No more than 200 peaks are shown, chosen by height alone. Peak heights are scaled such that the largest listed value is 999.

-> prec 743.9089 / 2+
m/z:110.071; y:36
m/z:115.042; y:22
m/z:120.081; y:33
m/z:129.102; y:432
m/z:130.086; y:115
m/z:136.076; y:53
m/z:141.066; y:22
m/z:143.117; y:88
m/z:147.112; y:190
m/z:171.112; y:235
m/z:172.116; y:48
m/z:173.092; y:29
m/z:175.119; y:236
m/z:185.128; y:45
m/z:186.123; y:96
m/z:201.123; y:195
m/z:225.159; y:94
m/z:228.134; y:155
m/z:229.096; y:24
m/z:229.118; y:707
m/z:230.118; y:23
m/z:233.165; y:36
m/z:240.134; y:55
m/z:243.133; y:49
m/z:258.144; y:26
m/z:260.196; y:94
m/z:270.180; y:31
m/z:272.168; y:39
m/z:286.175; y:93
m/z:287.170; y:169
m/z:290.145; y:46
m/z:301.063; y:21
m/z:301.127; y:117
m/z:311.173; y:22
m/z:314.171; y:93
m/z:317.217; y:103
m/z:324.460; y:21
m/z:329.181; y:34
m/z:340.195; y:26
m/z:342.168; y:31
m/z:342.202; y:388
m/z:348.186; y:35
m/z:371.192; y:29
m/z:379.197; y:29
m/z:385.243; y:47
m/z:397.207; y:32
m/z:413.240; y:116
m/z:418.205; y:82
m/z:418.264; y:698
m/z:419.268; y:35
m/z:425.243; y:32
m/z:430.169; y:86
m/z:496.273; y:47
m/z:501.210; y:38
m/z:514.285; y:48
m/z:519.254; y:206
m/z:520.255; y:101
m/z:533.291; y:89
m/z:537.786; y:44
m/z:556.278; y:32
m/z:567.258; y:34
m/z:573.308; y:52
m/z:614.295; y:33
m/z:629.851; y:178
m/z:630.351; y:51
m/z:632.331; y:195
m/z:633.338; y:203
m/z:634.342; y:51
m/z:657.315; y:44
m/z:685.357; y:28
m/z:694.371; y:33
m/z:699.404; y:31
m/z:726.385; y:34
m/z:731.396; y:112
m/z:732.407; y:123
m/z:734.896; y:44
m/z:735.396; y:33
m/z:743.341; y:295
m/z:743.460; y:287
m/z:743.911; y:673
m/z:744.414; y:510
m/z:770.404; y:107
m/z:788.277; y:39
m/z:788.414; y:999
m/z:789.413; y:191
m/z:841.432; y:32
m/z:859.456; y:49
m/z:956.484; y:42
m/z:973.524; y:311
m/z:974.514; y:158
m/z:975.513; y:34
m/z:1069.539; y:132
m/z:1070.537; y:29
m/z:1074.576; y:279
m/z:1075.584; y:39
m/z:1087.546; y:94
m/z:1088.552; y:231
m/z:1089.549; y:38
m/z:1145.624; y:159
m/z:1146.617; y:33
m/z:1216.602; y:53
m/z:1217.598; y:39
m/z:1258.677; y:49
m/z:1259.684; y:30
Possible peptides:
1. VELATGKPGTN[Deamidated]TGLK - 0.99
PTMs: deamidation on N11 | Molecular formula: C64H111N17O23 | Theoretical neutral mass: 1485.8039 Da | Bond coverage: 11 of 14 | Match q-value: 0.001 | Precursor neutral mass: 1485.803 Da | Order taken from the database: G6-K7, P8-T10
Fragment assignments: 129.102 = y_1-H2O | 130.086 = y_1-NH3 | 143.117 = internal-GL-CO | 147.112 = y_1 | 171.112 = internal-GL | 172.116 = internal-GL isotope | 173.092 = internal-AT | 185.128 = internal-LA | 186.123 = internal-GK | 201.123 = a_2 | 229.118 = b_2 | 243.133 = internal-EL | 260.196 = y_2 | 286.175 = internal-LAT | 287.170 = internal-TGK | 314.171 = internal-ELA | 317.217 = y_3 | 340.195 = internal-GKPG | 342.202 = b_3 | 385.243 = a_4 | 413.240 = b_4 | 418.264 = y_4 | 419.268 = y_4 isotope | 496.273 = b_5-H2O | 514.285 = b_5 | 533.291 = y_5 | 537.786 = y_11²⁺ | 573.308 = y_12²⁺ | 629.851 = y_13²⁺ | 630.351 = y_13²⁺ isotope | 685.357 = y_14-H2O²⁺ | 694.371 = y_14²⁺ | 699.404 = b_7 | 734.896 = prec-H2O²⁺ | 735.396 = prec-H2O²⁺ isotope | 743.911 = prec²⁺ | 744.414 = prec²⁺ isotope | 770.404 = y_8-H2O | 788.414 = y_8 | 789.413 = y_8 isotope | 973.524 = y_10 | 1069.539 = b_11 | 1070.537 = b_11 isotope | 1074.576 = y_11 | 1075.584 = y_11 isotope | 1145.624 = y_12 | 1258.677 = y_13 | 1259.684 = y_13 isotope

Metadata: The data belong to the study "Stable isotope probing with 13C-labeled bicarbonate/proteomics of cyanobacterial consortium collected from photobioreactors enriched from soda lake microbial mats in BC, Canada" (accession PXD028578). The sample was sourced from Phormidium sp. OSCR. The sample: material: cell pellet; treatment: 13C-bicarbonate (2% 13C); setting: stirred photobioreactor, 16:8 h light:dark. Cleavage enzyme: trypsin. The spectra come from Q Exactive, and fragmentation was by HCD.